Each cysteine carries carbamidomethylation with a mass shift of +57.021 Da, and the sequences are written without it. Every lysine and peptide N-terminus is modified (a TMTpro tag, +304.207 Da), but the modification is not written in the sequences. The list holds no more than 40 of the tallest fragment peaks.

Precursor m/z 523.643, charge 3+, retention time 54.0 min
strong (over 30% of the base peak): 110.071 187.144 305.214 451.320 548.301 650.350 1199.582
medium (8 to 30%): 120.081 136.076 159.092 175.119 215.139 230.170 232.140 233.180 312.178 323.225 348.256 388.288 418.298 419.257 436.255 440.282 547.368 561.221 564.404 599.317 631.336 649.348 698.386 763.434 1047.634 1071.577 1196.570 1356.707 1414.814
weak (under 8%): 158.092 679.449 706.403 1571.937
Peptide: NETLENLK
Estimated confidence: 98%
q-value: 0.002
Measured neutral mass: 1567.907 Da
Residues the ladder does not order: L4-N6
Fragment assignments:
y_1	451.32
y_2	564.40
b_1	419.26
b_2	548.30
b_3	649.35
b_3-H2O	631.34
tag ion	305.21

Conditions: organism=Rattus norvegicus. Sample details: material: hippocampus; time: aged (70 weeks old at start); tmt mix: ethanol gavage and water gavage rats; fraction: 22. The protein sample was treated with trypsin for digestion. Spectra were acquired on Q Exactive HF.